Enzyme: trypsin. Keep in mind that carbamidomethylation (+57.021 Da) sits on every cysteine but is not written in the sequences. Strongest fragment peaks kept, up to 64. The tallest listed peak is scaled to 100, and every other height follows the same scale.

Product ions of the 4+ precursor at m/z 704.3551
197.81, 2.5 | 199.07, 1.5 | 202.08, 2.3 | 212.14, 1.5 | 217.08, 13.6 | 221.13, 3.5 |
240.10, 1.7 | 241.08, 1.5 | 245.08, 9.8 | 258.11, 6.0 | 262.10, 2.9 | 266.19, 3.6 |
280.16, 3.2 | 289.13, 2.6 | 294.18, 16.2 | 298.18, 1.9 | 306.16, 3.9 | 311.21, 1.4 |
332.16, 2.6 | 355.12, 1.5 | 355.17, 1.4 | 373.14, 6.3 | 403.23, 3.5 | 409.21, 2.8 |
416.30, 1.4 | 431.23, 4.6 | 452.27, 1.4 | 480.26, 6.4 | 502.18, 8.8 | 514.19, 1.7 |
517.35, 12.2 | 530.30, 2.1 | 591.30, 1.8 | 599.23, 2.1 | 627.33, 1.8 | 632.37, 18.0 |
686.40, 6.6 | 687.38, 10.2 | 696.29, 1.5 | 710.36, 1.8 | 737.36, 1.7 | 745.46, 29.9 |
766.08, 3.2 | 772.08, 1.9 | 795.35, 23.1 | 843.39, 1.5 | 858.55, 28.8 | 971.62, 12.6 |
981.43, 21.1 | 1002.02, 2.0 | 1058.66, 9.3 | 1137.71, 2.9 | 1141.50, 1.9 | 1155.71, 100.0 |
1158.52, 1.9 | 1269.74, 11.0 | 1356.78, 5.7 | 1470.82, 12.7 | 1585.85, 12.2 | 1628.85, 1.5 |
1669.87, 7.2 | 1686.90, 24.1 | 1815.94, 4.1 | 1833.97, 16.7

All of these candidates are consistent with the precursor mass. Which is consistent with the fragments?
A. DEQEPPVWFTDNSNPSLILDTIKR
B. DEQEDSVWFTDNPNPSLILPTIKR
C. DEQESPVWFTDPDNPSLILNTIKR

DEQEPPVWFTDNSNPSLILDTIKR, candidate A.

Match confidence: 0.99
Peak labels: 202.08 = int. NS, 217.08 = a2, 240.10 = int. EQ-H2O, 245.08 = b2, 258.11 = int. EQ, 280.16 = int. PSL-H2O, 294.18 = int. PPV, 298.18 = int. PSL, 355.12 = b3-H2O, 373.14 = b3, 416.30 = y3, 480.26 = int. PPVW, 502.18 = b4, 517.35 = y4, 599.23 = b5, 627.33 = int. PPVWF, 632.37 = y5, 696.29 = b6, 745.46 = y6, 795.35 = b7, 858.55 = y7, 971.62 = y8, 981.43 = b8, 1002.02 = y17-NH3^2, 1058.66 = y9, 1137.71 = y10-H2O, 1155.71 = y10, 1269.74 = y11, 1356.78 = y12, 1470.82 = y13, 1585.85 = y14, 1669.87 = y15-NH3, 1686.90 = y15, 1833.97 = y16